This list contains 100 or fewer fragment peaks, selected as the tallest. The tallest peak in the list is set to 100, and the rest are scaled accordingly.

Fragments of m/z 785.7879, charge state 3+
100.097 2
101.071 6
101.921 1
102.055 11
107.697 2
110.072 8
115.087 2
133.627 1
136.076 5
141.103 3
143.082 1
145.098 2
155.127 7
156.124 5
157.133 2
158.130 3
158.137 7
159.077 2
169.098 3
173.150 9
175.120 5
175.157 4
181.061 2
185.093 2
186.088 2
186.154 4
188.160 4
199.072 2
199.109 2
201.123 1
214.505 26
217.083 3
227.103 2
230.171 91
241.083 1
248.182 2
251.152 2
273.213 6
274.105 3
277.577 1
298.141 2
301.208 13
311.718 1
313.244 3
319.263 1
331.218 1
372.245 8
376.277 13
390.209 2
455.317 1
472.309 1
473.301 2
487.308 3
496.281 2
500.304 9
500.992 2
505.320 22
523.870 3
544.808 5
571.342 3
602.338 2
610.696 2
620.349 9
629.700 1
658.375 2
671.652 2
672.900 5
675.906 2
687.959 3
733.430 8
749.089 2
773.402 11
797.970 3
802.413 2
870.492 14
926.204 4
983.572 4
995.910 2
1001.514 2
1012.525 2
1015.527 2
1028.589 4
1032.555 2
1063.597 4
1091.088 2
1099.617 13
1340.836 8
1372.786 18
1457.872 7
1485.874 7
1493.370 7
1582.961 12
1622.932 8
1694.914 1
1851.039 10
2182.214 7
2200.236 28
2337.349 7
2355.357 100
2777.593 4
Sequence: [TMT6plex]-AAQASDLEK[TMT6plex]IHLDEK[TMT6plex] - very high, 99%
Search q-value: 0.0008
Taxon: Homo sapiens
Residues the ladder does not order: L7-E8
Interpreted peaks: [(2355.36, "prec+"), (230.17, "tag ion"), (505.32, "y2+"), (1372.79, "b9+"), (870.49, "y5+"), (301.21, "b1+"), (376.28, "y1+"), (1582.96, "y9+"), (773.40, "b6+"), (102.06, "immonium E"), (1851.04, "b13+"), (500.30, "b3+"), (620.35, "y3+"), (1622.93, "b11+"), (372.25, "b2+"), (1340.84, "y7+"), (110.07, "immonium H"), (733.43, "y4+"), (1457.87, "a10+"), (1485.87, "b10+"), (273.21, "a1+"), (101.07, "immonium Q"), (983.57, "y6+"), (487.31, "y2-H2O+"), (274.11, "ASD internal"), (571.34, "b4+"), (1015.53, "b8+"), (602.34, "y3-H2O+"), (658.38, "b5+"), (472.31, "a3+")]

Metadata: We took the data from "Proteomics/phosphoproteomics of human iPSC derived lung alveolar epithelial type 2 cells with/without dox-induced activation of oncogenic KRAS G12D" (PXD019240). Species of origin: Homo sapiens. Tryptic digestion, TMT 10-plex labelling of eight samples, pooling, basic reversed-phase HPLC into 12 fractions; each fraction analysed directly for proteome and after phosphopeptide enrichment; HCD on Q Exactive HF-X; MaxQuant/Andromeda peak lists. The sample: strain: iPSC line with NKX2-1 GFP and SFTPC tdTomato reporters; material: iPSC-derived alveolar epithelial type 2 cells; genotype: doxycycline-inducible KRAS G12D in AAVS1; extract: whole proteome; tmt mix: doxycycline vs vehicle. Cleaved with trypsin. The mass spectrometer was Q Exactive HF-X. These are deconvoluted peaks, so an ion of higher charge, the precursor included, can appear at its 1+ m/z.